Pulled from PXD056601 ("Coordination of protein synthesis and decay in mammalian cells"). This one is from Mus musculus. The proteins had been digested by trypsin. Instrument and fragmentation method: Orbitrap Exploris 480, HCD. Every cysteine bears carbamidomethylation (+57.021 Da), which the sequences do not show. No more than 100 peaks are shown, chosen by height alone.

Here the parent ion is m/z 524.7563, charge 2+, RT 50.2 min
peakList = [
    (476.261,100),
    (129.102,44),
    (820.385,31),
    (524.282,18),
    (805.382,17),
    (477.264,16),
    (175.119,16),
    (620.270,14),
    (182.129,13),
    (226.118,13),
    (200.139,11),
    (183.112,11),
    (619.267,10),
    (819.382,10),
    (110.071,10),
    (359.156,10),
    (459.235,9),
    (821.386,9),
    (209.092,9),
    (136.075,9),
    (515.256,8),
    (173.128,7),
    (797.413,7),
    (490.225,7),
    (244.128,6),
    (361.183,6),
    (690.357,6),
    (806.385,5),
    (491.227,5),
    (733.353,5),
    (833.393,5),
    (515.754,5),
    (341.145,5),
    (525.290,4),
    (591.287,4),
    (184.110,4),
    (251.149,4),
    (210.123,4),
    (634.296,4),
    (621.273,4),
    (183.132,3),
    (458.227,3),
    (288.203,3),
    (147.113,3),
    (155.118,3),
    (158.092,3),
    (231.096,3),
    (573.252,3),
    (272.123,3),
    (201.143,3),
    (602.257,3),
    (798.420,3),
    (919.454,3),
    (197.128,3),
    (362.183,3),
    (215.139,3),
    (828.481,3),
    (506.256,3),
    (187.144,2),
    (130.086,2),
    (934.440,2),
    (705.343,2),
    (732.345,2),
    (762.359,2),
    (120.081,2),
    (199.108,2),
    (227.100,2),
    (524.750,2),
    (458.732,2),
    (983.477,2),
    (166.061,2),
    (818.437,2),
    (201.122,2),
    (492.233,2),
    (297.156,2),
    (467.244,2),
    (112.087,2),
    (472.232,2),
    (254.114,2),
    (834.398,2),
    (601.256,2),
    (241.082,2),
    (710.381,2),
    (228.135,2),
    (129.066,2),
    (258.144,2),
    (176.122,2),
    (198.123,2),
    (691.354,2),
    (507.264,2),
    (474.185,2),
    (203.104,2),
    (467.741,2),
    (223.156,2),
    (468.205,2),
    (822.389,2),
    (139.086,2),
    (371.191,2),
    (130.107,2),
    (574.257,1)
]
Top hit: DKDVDPGFR (very high)
Theoretical neutral mass: 1047.4985 Da | Error: -0.5 ppm | Share of listed intensity explained: 37% | Bond coverage: 6 of 8 | Source protein: Myb-binding protein 1A (Mybbp1a, Q7TPV4) | Organism: Mus musculus | Measured neutral mass: 1047.498 Da | Stretches of unproven order: P6-F8
Interpreted peaks: 112.09 -> Imm-R-NH3 | 120.08 -> Imm-F | 158.09 -> y1-NH3 | 175.12 -> y1 | 176.12 -> y1 isotope | 226.12 -> b2-H2O | 227.10 -> b2-NH3 | 244.13 -> b2 | 341.15 -> b3-H2O | 359.16 -> b3 | 458.23 -> b4 | 459.24 -> y4-NH3 | 467.24 -> y8^2 | 467.74 -> y8^2 isotope | 476.26 -> y4 | 477.26 -> y4 isotope | 573.25 -> b5 | 574.26 -> b5 isotope | 591.29 -> y5 | 690.36 -> y6 | 691.35 -> y6 isotope | 805.38 -> y7 | 806.39 -> y7 isotope